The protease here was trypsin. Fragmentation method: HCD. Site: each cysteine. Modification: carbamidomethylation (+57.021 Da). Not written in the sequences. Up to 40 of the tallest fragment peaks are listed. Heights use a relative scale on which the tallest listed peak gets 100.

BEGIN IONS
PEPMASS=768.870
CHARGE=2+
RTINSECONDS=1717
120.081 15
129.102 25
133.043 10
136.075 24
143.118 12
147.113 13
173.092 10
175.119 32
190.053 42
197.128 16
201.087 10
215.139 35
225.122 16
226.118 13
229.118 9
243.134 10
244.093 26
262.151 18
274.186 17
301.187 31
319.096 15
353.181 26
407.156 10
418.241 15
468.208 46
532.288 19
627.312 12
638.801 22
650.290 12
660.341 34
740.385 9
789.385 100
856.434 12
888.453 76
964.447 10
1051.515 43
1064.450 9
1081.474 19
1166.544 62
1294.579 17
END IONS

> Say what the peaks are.
ion	m/z
y1	175.119
y2	262.151
y4	418.241
y5	532.288
y6	660.341
y7	789.385
y8	888.453
y9	1051.515
y10	1166.544
b2	243.134
y11-H2O++	638.801
b2-H2O	225.122
b3-H2O	353.181
b4-H2O	468.208
a2	215.139
VE internal	229.118
QD internal	244.093
QDY internal	407.156
immonium Y	136.075

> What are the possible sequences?
ELQDYVEQNGVSR
P(correct): 0.99

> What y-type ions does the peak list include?
y1, y2, y4, y5, y6, y7, y8, y9 and y10.

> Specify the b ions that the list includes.
b2.

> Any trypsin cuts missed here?
No missed sites.